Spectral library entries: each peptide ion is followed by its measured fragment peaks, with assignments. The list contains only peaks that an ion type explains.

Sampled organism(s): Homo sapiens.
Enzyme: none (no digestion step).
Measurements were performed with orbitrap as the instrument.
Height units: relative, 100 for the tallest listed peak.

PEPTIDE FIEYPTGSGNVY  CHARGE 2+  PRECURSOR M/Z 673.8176
(102.055,7) [imm. E];
(120.081,71) [imm. F];
(136.076,89) [imm. Y];
(171.112,4) [int(PT-CO)];
(182.081,96) [y1];
(199.107,5) [int(PT)];
(233.165,100) [a2];
(243.133,6) [int(IE)];
(259.103,8) [int(SGN)];
(261.159,63) [b2];
(265.118,8) [int(EY-CO)];
(281.150,16) [y2];
(293.112,12) [int(EY)];
(316.124,6) [int(GSGN)];
(343.161,4) [int(PTGS)];
(390.202,54) [b3];
(514.226,48) [int(PTGSGN)];
(525.269,8) [a4];
(553.259,10) [b4];
(579.242,4) [y6-NH3];
(596.265,9) [y6];
(776.355,10) [y8-H2O];
(777.342,11) [y8-NH3];
(794.364,17) [y8];
(877.415,4) [b8-H2O];
(952.439,5) [b9];
(1066.484,6) [b10]
Match probability: 99%